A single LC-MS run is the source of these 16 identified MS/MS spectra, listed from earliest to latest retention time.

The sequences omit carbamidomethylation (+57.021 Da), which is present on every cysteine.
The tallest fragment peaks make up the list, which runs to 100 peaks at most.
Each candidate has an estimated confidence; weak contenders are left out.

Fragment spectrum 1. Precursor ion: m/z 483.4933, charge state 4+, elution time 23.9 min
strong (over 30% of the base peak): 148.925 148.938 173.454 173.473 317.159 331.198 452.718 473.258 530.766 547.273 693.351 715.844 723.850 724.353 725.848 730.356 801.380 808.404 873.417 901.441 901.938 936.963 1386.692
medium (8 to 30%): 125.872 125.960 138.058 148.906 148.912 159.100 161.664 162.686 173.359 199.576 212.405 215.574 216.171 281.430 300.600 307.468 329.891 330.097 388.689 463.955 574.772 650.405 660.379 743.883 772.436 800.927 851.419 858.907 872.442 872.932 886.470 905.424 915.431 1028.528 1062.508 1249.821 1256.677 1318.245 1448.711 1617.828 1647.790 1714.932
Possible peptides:
1. VVDDTEPVRQSSEREGK	99%
Elemental formula: C78H131N25O32; Matched intensity: 42%; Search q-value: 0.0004
Fragment matches:
c(2) 216.171
z(3) 317.159
c(3) 331.198
z(7)++ 388.689
z(8)++ 452.718
z(4) 473.258
z(9)++ 530.766
c(5) 547.273
z(12)++ 693.351
c(13)++ 730.356
z(13)++ 743.883
z(14)++ 801.380
c(14)++ 808.404
z(15)++ 858.907
c(8) 872.442
c(15)++ 872.932
c(16)++ 901.441
c(16)++ 13C 901.938
c(9) 1028.528
z(12)+H 1386.692

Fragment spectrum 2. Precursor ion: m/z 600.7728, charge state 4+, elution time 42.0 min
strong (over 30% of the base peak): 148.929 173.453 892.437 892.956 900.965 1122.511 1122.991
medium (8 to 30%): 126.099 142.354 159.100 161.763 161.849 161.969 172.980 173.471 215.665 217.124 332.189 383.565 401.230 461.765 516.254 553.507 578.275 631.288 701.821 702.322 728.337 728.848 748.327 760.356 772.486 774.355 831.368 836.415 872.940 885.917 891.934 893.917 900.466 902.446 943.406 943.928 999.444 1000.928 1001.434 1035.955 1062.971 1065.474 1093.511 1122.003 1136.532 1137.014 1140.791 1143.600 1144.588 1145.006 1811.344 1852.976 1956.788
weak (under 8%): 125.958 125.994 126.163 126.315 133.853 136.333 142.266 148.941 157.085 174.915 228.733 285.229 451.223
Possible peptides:
1. GGSLDPSHSSGRGSAEAAEDDEIR	90%
Elemental formula: C94H150N32O42; Matched intensity: 25%; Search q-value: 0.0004
Fragment matches:
z(1) 159.100
c(4) 332.189
z(3) 401.230
z(4) 516.254
c(12)++ 578.275
z(5) 631.288
z(13)++ 701.821
z(13)++ 13C 702.322
z(21)+++ 728.337
c(23)+++ 748.327
z(7) 831.368
c(19)++ 885.917
c(20)++ 943.406
c(11) 999.444
c(21)++ 1000.928
c(21)++ 13C 1001.434
c(23)++ 1122.003

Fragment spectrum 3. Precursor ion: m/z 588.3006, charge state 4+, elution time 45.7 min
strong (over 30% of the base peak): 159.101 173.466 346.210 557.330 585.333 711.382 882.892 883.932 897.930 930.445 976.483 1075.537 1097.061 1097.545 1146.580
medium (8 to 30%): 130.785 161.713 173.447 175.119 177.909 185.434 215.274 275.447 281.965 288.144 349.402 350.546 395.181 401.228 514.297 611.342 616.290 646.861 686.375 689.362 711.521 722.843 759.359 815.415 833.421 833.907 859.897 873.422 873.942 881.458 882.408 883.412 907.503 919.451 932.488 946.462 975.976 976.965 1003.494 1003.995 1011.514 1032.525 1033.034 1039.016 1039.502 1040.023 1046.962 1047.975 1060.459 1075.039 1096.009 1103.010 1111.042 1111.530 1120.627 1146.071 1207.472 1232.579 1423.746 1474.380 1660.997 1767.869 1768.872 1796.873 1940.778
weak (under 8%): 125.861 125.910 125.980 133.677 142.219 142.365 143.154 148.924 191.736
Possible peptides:
1. LGSAAPAGPPARGTAEDEERLER	99%
Elemental formula: C97H160N32O36; Matched intensity: 52%; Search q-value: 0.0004
Fragment matches:
z(1) 159.101
y(1) 175.119
z(2) 288.144
c(4) 346.210
z(3) 401.228
c(6) 514.297
z(4) 557.330
c(7) 585.333
c(14)++ 611.342
z(10)++ 616.290
c(15)++ 646.861
z(5) 686.375
c(16)++ 711.382
z(12)++ 722.843
z(6) 815.415
c(18)++ 833.421
z(16)++ 883.932
c(19)++ 897.930
c(11) 907.503
z(17)++ 919.451
z(7) 930.445
y(7) 946.462
c(20)++ 975.976
c(20)++ 13C 976.483
z(19)++ 1003.494
z(19)++ 13C 1003.995
c(21)++ 1032.525
c(21)++ 13C 1033.034
z(20)++ 1039.016
c(22)++ 1097.061
z(22)++ 1111.042
c(13) 1120.627
z(10)+H 1232.579
z(16)+H 1767.869

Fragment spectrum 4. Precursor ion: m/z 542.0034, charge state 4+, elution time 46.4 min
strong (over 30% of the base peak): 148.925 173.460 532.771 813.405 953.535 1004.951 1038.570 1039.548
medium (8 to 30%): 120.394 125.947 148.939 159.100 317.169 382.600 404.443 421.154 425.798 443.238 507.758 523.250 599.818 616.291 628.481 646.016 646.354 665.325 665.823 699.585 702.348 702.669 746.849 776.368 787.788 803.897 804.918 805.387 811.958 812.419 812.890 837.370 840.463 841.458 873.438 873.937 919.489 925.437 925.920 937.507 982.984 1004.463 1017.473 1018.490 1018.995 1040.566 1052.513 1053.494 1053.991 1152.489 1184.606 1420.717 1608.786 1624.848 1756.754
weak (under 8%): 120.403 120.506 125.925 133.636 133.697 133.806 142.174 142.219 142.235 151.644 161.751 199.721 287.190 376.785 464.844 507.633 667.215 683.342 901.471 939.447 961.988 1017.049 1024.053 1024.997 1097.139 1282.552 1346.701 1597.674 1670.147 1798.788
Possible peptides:
1. DAGCRPYM[+15.9949]APERIDPSASR	90%
Elemental formula: C88H141N29O31S2; Matched intensity: 18%; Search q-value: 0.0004
Fragment matches:
z(1) 159.100
z(3) 317.169
c(4) 421.154
z(8)++ 443.238
z(9)++ 507.758
z(6) 616.291
z(12)++ 665.325
z(12)++ 13C 665.823
z(13)++ 746.849
c(7) 837.370
z(15)++ 873.438
z(15)++ 13C 873.937
c(16)++ 925.437
c(18)++ 1004.463
z(18)++ 1017.473
c(10) 1152.489

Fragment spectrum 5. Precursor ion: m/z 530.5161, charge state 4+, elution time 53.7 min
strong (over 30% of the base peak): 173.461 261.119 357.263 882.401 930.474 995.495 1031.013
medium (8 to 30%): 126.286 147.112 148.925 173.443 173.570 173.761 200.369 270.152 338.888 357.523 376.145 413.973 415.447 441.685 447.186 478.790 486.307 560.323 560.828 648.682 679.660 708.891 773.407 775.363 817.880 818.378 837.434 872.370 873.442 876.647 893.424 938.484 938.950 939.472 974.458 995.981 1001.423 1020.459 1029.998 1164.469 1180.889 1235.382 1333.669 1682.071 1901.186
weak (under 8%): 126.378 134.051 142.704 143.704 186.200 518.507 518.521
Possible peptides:
1. DQDAEQAPEYRGRTELLK	99%
Elemental formula: C89H143N27O33; Matched intensity: 42%; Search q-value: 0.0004
Fragment matches:
y(1) 147.112
c(2) 261.119
z(3) 357.263
c(3) 376.145
c(4) 447.186
z(8)++ 478.790
z(4) 486.307
z(9)++ 560.323
z(9)++ 13C 560.828
z(12)++ 708.891
c(14)++ 817.880
c(14)++ 13C 818.378
z(14)++ 837.434
c(8) 872.370
c(15)++ 882.401
z(16)++ 930.474
c(16)++ 938.950
c(17)++ 995.495
c(9) 1001.423
c(10) 1164.469

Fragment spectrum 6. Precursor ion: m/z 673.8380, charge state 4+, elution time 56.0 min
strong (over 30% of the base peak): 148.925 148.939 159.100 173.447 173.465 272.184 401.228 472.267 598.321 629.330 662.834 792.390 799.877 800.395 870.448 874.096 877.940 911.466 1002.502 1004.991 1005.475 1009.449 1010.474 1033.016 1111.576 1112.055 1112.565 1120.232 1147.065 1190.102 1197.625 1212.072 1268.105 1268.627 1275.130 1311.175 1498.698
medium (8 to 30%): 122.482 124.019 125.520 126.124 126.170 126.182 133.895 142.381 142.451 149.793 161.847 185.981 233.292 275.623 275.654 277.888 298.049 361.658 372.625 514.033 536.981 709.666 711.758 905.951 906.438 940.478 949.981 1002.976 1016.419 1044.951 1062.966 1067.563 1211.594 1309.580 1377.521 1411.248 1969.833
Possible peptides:
1. GALGEPSAPSAREEEQPVGERGAELR	90%
Elemental formula: C111H182N36O42; Matched intensity: 28%; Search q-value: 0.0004
Fragment matches:
z(1) 159.100
z(2) 272.184
z(3) 401.228
z(4) 472.267
z(11)++ 598.321
c(7) 629.330
z(12)++ 662.834
c(19)++ 940.478
c(20)++ 1004.991
z(19)++ 1033.016
z(10) 1067.563
c(12) 1111.576
c(23)++ 1147.065
c(24)++ 1211.594
c(25)++ 1268.105
c(15) 1498.698

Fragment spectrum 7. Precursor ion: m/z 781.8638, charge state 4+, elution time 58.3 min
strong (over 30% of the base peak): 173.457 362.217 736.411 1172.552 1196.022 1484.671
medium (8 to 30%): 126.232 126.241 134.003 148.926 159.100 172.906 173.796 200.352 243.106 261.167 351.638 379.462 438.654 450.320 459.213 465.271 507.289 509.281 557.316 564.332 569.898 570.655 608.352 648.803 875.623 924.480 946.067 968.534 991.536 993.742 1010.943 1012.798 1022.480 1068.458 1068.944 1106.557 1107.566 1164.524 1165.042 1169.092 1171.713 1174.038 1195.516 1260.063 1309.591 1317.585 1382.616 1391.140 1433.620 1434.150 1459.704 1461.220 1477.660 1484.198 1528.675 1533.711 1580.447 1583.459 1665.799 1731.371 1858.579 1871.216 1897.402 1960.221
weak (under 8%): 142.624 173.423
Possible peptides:
1. RSTFVQSPADACTPPDTSSASEDEGSLRR	90%
Elemental formula: C126H202N40O51S; Matched intensity: 22%; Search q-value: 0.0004
Fragment matches:
z(1) 159.100
c(2) 261.167
c(3) 362.217
c(4) 509.281
c(5) 608.352
c(6) 736.411
c(9) 991.536
c(10) 1106.557
c(10) 13C 1107.566
z(23)++ 1195.516
z(23)++ 13C 1196.022
z(26)++ 1382.616

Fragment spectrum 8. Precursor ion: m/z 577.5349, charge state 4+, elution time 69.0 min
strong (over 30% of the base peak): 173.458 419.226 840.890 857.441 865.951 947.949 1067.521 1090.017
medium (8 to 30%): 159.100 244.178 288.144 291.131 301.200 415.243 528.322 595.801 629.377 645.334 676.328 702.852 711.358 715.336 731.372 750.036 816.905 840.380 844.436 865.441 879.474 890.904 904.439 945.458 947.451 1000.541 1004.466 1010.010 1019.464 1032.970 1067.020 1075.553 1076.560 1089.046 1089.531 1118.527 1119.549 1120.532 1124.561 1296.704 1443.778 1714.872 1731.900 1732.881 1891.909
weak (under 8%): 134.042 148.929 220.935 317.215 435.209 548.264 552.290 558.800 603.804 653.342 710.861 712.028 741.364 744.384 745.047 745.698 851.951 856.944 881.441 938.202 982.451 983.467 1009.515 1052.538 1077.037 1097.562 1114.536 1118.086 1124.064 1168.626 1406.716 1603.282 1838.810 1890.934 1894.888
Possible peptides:
1. GTDKEQDIDVSSHSYTINGLK	99%
Elemental formula: C97H155N27O38; Matched intensity: 43%; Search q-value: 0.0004
Fragment matches:
z(2) 244.178
c(3) 291.131
z(3) 301.200
z(4) 415.243
c(4) 419.226
z(5) 528.322
c(5) 548.264
z(10)++ 552.290
z(11)++ 595.801
z(6) 629.377
z(12)++ 645.334
c(6) 676.328
z(13)++ 702.852
c(13)++ 715.336
z(15)++ 816.905
c(15)++ 840.380
z(8) 879.474
c(16)++ 890.904
c(8) 904.439
z(17)++ 945.458
c(17)++ 947.451
c(17)++ 13C 947.949
c(18)++ 1004.466
z(18)++ 1009.515
z(18)++ 13C 1010.010
c(9) 1019.464
c(19)++ 1032.970
z(19)++ 1067.020
c(20)++ 1089.531
c(10) 1118.527

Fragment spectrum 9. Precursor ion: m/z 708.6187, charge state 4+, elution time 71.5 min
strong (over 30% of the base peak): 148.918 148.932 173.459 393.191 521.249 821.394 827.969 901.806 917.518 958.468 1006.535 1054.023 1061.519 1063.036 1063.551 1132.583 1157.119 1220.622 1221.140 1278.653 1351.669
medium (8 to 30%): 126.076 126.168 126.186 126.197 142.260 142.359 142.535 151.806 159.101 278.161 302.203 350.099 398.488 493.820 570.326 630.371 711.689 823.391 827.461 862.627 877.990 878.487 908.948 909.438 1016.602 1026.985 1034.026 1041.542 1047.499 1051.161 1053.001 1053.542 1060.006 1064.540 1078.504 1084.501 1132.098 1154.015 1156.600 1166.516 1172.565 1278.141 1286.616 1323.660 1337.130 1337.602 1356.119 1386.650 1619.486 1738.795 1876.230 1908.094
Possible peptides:
1. LGTPPSLPHVRQPQQTQENSVQDFK	99%
Elemental formula: C123H195N37O40; Matched intensity: 38%; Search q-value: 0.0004
Fragment matches:
z(2) 278.161
z(3) 393.191
z(4) 521.249
c(6) 570.326
z(7) 821.394
c(15)++ 827.461
c(15)++ 13C 827.969
c(16)++ 877.990
c(16)++ 13C 878.487
z(15)++ 908.948
c(9) 917.518
z(16)++ 958.468
c(18)++ 1006.535
c(10) 1016.602
z(17)++ 1026.985
c(19)++ 1063.551
z(9) 1078.504
c(21)++ 1156.600
c(22)++ 1220.622
c(23)++ 1278.141
c(23)++ 13C 1278.653
c(24)++ 1351.669

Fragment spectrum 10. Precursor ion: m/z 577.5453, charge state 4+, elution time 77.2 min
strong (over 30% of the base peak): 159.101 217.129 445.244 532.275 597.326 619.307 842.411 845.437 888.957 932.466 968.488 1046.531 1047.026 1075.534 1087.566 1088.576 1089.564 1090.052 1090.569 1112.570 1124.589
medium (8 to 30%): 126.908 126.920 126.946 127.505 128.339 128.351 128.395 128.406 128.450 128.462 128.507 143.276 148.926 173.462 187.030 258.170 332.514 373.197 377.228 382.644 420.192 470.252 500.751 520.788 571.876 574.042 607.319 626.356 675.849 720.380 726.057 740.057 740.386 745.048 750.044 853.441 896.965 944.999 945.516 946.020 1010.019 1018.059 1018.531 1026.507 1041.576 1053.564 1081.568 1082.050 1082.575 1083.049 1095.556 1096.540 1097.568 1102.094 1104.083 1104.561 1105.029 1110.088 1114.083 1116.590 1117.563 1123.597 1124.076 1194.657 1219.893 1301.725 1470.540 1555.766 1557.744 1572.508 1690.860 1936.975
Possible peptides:
1. QAEVSSIPEHLTNCVRPDVR	99%
Elemental formula: C96H159N31O33S; Matched intensity: 33%; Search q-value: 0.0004
Fragment matches:
z(1) 159.101
c(2) 217.129
z(2) 258.170
z(3) 373.197
c(4) 445.244
z(4) 470.252
c(5) 532.275
z(10)++ 607.319
c(6) 619.307
z(5) 626.356
z(11)++ 675.849
z(14)++ 845.437
z(15)++ 888.957
z(16)++ 932.466
c(17)++ 968.488
z(18)++ 1046.531
z(18)++ 13C 1047.026
c(19)++ 1075.534
z(19)++ 1082.050
c(10) 1095.556

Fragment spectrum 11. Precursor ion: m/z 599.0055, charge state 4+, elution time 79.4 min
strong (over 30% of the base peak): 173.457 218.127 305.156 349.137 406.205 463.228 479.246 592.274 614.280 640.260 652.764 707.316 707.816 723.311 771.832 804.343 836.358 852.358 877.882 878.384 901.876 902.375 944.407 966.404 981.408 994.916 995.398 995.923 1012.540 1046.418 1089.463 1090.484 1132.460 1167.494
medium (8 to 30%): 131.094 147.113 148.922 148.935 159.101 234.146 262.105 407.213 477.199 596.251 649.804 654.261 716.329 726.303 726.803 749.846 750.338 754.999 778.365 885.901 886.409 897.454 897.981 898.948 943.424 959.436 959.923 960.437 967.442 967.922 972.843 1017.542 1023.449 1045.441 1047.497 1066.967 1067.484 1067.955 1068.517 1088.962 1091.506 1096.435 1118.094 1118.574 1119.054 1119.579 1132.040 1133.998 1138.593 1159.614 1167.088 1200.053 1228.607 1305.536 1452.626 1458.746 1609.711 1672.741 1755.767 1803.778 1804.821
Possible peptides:
1. DESQYFRFHADEEMEGTSSK	99%
Elemental formula: C101H145N27O39S; Matched intensity: 61%; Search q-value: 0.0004
Fragment matches:
z(1) 131.094
y(1) 147.113
z(2) 218.127
y(2) 234.146
c(2) 262.105
z(3) 305.156
c(3) 349.137
z(4) 406.205
z(4)+H 407.213
z(5) 463.228
c(4) 477.199
y(5) 479.246
z(6) 592.274
c(9)++ 614.280
c(5) 640.260
c(10)++ 649.804
z(12)++ 652.764
c(11)++ 707.316
c(11)++ 13C 707.816
z(7) 723.311
z(13)++ 726.303
z(13)++ 13C 726.803
c(12)++ 771.832
z(14)++ 804.343
c(13)++ 836.358
z(8) 852.358
z(15)++ 877.882
z(15)++ 13C 878.384
c(14)++ 901.876
c(14)++ 13C 902.375
c(7) 943.424
c(15)++ 966.404
z(9) 981.408
c(16)++ 994.916
z(17)++ 1023.449
c(17)++ 1045.441
z(18)++ 1066.967
c(18)++ 1088.962
c(18)++ 13C 1089.463
c(8) 1090.484
z(10) 1096.435
c(19)++ 1132.460
z(12)+H 1305.536
z(15)+H 1755.767

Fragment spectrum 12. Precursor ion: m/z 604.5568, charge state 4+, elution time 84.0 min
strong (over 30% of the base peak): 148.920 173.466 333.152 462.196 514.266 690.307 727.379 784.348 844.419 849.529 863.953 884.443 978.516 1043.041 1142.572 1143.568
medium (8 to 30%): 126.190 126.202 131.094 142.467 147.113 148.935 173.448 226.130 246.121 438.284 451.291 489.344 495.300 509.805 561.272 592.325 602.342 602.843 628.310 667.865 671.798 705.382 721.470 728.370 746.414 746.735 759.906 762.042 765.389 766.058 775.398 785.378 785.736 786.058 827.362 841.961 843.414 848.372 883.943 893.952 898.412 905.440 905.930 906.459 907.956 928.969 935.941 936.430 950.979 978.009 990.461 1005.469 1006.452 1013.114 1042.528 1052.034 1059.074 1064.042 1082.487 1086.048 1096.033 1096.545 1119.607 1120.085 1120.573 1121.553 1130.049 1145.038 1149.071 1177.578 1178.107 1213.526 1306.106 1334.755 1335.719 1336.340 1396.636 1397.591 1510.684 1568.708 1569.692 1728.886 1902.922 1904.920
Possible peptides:
1. AHLVGLLQQPEMSPAHEVESDK	99%
Elemental formula: C104H167N29O35S; Matched intensity: 37%; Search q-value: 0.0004
Fragment matches:
z(1) 131.094
y(1) 147.113
c(2) 226.130
z(2) 246.121
z(3) 333.152
c(4) 438.284
z(4) 462.196
c(5) 495.300
z(5) 561.272
c(11)++ 602.342
c(11)++ 13C 602.843
c(12)++ 667.865
z(12)++ 671.798
z(6) 690.307
c(7) 721.470
c(14)++ 759.906
z(14)++ 784.348
z(7) 827.362
z(15)++ 848.372
c(8) 849.529
c(16)++ 863.953
z(8) 898.412
c(18)++ 978.009
c(18)++ 13C 978.516
c(19)++ 1042.528
z(10) 1082.487
c(20)++ 1086.048
z(20)++ 1096.033
c(21)++ 1143.568
z(11) 1213.526

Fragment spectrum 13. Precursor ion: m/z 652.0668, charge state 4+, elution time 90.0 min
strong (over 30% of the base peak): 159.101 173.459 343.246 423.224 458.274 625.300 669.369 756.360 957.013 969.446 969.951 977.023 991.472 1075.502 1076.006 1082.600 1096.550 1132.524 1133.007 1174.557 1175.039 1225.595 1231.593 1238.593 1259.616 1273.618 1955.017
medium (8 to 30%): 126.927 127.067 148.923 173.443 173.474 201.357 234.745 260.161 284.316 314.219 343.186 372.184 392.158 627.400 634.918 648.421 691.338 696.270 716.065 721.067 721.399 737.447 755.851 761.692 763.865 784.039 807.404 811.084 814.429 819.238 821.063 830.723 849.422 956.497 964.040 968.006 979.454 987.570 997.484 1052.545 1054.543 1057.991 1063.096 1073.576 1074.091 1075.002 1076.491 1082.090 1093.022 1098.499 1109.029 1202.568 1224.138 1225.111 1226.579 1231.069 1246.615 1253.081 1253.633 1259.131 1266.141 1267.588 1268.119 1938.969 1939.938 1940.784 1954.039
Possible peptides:
1. ELYAMDISRESCQISHNPDIVK	90%
Elemental formula: C110H177N31O38S2; Matched intensity: 31%; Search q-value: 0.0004
Fragment matches:
c(2) 260.161
z(3) 343.246
c(3) 423.224
z(4) 458.274
c(5) 625.300
z(6) 669.369
z(12)++ 691.338
z(13)++ 755.851
z(13)++ 13C 756.360
c(16)++ 969.446
c(16)++ 13C 969.951
z(17)++ 991.472
c(18)++ 1075.002
c(18)++ 13C 1075.502
c(18)++ 13C2 1076.006
c(9) 1096.550
c(19)++ 1132.524
c(10) 1225.595
c(21)++ 1238.593

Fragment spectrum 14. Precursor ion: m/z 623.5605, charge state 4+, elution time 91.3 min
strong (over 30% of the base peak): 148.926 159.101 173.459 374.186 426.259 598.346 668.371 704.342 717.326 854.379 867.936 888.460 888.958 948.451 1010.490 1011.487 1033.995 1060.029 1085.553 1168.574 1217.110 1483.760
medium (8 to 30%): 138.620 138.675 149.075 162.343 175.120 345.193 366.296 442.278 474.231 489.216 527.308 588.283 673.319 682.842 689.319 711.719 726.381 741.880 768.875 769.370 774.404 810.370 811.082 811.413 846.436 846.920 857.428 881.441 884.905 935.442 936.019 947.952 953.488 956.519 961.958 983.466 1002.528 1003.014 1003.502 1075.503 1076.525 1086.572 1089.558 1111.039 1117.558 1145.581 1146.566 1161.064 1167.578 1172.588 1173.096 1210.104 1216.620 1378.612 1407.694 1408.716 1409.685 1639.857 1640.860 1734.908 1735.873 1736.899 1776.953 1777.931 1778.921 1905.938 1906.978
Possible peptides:
1. MAPGDVEHRNPVSEVVCATGPLR	99%
Elemental formula: C104H171N33O34S2; Matched intensity: 56%; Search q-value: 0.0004
Fragment matches:
c(1) 149.075
z(1) 159.101
y(1) 175.120
c(4) 374.186
z(4) 426.259
y(4) 442.278
c(5) 489.216
z(5) 527.308
c(6) 588.283
z(6) 598.346
c(13)++ 704.342
c(7) 717.326
z(14)++ 741.880
c(14)++ 768.875
c(14)++ 13C 769.370
c(8) 854.379
c(16)++ 867.936
z(16)++ 888.460
z(16)++ 13C 888.958
c(17)++ 947.952
c(17)++ 13C 948.451
z(9) 956.519
c(18)++ 983.466
z(18)++ 1002.528
c(9) 1010.490
c(9) 13C 1011.487
c(19)++ 1033.995
z(19)++ 1060.029
z(10) 1085.553
z(10)+H 1086.572
c(21)++ 1111.039
c(22)++ 1167.578
z(11) 1172.588
c(13) 1407.694
z(14)+H 1483.760
z(15)+H 1639.857
z(15)+H 13C 1640.860

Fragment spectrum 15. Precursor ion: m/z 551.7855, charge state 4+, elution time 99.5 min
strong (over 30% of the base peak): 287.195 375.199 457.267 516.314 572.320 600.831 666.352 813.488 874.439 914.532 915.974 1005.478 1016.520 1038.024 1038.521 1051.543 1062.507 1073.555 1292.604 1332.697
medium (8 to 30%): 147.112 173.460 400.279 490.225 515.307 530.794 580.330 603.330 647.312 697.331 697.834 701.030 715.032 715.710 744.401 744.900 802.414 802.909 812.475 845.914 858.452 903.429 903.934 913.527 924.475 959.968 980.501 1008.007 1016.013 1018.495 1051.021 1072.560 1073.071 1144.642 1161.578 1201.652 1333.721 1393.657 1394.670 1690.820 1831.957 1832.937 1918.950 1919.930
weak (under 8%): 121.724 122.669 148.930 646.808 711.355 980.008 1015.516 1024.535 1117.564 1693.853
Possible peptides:
1. SAAQDLDRMGVMTLPSDLRK	99%
Elemental formula: C91H158N28O31S2; Matched intensity: 71%; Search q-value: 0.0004
Fragment matches:
y(1) 147.112
z(2) 287.195
c(4) 375.199
z(3) 400.279
z(8)++ 457.267
c(5) 490.225
z(4) 515.307
z(4)+H 516.314
z(10)++ 572.320
z(11)++ 600.831
c(12)++ 646.808
c(12)++ 13C 647.312
z(12)++ 666.352
c(13)++ 697.331
c(13)++ 13C 697.834
z(19)+++ 701.030
z(13)++ 744.401
z(13)++ 13C 744.900
z(7) 812.475
z(7)+H 813.488
c(16)++ 845.914
z(15)++ 858.452
c(8) 874.439
c(17)++ 903.429
c(17)++ 13C 903.934
z(8) 913.527
z(8)+H 914.532
z(16)++ 915.974
c(18)++ 959.968
z(17)++ 980.008
c(9) 1005.478
z(18)++ 1015.516
c(19)++ 1038.024
c(19)++ 13C 1038.521
c(10) 1062.507
z(10)+H 1144.642
c(11) 1161.578
c(12) 1292.604
z(12)+H 1332.697
c(13) 1393.657
c(13) 13C 1394.670
c(16) 1690.820
c(18) 1918.950

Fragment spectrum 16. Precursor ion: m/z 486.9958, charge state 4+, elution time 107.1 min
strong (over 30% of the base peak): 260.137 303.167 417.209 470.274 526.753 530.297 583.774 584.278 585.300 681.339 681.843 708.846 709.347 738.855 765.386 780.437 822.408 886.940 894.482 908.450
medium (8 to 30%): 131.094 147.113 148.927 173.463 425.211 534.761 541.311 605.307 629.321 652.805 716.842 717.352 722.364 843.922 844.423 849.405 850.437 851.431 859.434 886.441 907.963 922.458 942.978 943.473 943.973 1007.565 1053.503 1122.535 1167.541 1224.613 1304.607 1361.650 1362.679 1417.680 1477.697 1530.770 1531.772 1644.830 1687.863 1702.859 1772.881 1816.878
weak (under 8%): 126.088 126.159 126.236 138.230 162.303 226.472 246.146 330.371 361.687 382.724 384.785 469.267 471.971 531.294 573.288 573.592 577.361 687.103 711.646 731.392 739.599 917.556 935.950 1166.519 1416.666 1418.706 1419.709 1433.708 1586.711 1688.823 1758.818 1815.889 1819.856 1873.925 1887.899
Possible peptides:
1. DLGNIIHNLCGHDLPEK	99%
Elemental formula: C83H133N25O27S; Matched intensity: 70%; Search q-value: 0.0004
Fragment matches:
z(1) 131.094
y(1) 147.113
c(2) 246.146
z(2) 260.137
c(3) 303.167
z(6)++ 361.687
c(4) 417.209
z(4) 470.274
z(9)++ 526.753
c(5) 530.297
z(10)++ 583.774
z(10)++ 13C 584.278
z(5) 585.300
z(16)+++ 605.307
c(12)++ 681.339
c(12)++ 13C 681.843
z(12)++ 708.846
z(12)++ 13C 709.347
z(6) 722.364
c(13)++ 738.855
z(13)++ 765.386
c(7) 780.437
z(14)++ 822.408
c(15)++ 843.922
c(15)++ 13C 844.423
c(8) 894.482
c(16)++ 908.450
c(9) 1007.565
z(9)+H 1053.503
z(10)+H 1167.541
c(11) 1224.613
z(11)+H 1304.607
z(12) 1416.666
z(12) 13C 1417.680
z(13)+H 1530.770
z(13)+H 13C 1531.772
c(16) 1815.889
c(16) 13C 1816.878

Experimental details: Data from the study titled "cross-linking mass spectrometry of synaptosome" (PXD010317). The sample was taken from Mus musculus. Cross-linking mass spectrometry with the MS-cleavable cross-linker DSSO was used to map protein-protein interactions and complex architecture in synaptosome and microsome fractions from mouse hippocampus and cerebellum. Each preparation was fractionated by strong cation exchange and the later, higher-charged fractions were analysed by LC-MS. Synaptosomes/microsomes isolated by sucrose-gradient centrifugation, cross-linked with 1 mM DSSO, reduced, alkylated, Lys-C/trypsin digested, SCX fractionated; C18 reversed-phase LC on Orbitrap with CID-MS2-MS3-ETD-MS2 acquisition. Sample conditions: run type: fraction series; strain: C57BL/6; material: cerebellum; extract: synaptosome fraction; treatment: DSSO cross-linking; fraction: SCX fraction 17. Protease used: trypsin. The mass spectrometer used was LTQ Orbitrap Elite, with ETD as the fragmentation method.